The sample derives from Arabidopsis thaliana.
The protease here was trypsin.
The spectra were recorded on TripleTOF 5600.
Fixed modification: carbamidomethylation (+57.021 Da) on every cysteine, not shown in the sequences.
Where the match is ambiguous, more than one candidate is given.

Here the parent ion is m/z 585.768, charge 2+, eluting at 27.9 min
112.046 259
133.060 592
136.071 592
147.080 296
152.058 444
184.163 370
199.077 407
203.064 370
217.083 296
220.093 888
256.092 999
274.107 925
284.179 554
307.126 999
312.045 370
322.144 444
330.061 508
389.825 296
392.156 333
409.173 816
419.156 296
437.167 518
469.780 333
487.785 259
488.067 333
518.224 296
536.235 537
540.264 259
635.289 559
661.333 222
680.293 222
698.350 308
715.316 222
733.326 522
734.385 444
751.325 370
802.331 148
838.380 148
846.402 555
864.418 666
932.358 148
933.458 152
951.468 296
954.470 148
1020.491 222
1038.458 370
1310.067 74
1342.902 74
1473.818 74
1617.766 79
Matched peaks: 133.060 -> y1+, 220.093 -> y2+, 307.126 -> y3+, 635.289 -> y7+, 954.470 -> y10+, 217.083 -> b2+, 274.107 -> b3+, 437.167 -> b4+, 536.235 -> b5+, 680.293 -> b7+, 751.325 -> b8+, 864.418 -> b9+, 1038.458 -> b11+, 203.064 -> y2-NH3+, 256.092 -> b3-H2O+, 419.156 -> b4-H2O+, 518.224 -> b5-H2O+, 733.326 -> b8-H2O+, 846.402 -> b9-H2O+, 409.173 -> a4+
Candidates:
* DTGYVGSALSSN - 99%
Calculated monoisotopic mass: 1169.5200 Da
Measured neutral mass: 1169.521 Da